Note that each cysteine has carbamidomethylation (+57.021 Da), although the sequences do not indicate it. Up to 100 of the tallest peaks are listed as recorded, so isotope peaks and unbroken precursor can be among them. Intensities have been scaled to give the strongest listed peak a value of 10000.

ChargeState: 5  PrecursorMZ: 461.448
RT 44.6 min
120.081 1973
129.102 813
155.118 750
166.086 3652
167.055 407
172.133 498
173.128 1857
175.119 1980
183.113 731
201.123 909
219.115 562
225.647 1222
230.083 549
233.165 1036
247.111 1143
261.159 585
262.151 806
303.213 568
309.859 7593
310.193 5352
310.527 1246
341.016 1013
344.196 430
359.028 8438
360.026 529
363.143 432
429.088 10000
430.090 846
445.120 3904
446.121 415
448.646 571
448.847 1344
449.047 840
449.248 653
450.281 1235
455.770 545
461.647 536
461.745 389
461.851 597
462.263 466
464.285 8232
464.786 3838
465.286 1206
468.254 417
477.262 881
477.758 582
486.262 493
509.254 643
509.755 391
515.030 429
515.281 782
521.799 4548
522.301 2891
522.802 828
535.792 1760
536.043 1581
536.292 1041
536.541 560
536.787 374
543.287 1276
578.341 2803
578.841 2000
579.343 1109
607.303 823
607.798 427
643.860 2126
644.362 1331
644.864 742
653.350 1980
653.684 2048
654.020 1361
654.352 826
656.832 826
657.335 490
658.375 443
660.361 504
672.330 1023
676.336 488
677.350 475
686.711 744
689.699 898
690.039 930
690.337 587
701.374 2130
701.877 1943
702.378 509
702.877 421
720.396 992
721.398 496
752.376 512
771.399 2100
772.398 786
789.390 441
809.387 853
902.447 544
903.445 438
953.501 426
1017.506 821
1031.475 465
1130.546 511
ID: VM(ox)VSRAEIDMLDIRAHFKR
ID confidence: 99%
Molecular formula: C99H167N31O28S2
Matched intensity: 53%
Protein match: Annexin A4 (ANXA4, P09525)
Species: Homo sapiens
Residues whose order the peaks leave open: V1-M2, S4-E7, I13-R14, A15-H16
Fragment assignments: [(120.08, "imm. F"), (175.12, "y1+"), (183.11, "b2-CH4SO+"), (219.12, "a2+"), (225.65, "y3++"), (247.11, "b2+"), (303.21, "y2+"), (309.86, "y7+++"), (310.19, "y7+++ 13C"), (310.53, "y7+++ 13C2"), (448.65, "prec-CH4SO^5"), (448.85, "prec-CH4SO^5 13C"), (449.05, "prec-CH4SO^5 13C2"), (449.25, "prec-CH4SO^5 13C3"), (450.28, "y3+"), (455.77, "y7-NH3++"), (464.29, "y7++"), (464.79, "y7++ 13C"), (465.29, "y7++ 13C2"), (509.25, "b9++"), (509.76, "b9++ 13C"), (521.80, "y8++"), (522.30, "y8++ 13C"), (522.80, "y8++ 13C2"), (578.34, "y9++"), (578.84, "y9++ 13C"), (579.34, "y9++ 13C2"), (643.86, "y10++"), (644.36, "y10++ 13C"), (644.86, "y10++ 13C2"), (653.35, "y16+++"), (653.68, "y16+++ 13C"), (654.02, "y16+++ 13C2"), (654.35, "y16+++ 13C3"), (658.38, "y5+"), (701.37, "y11++"), (701.88, "y11++ 13C"), (702.38, "y11++ 13C2"), (702.88, "y11++ 13C3"), (789.39, "b7+"), (953.50, "b9-CH4SO+"), (1017.51, "b9+")]

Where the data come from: The sample under study is from Homo sapiens. The proteins had been digested by trypsin. Fragmentation was carried out by HCD.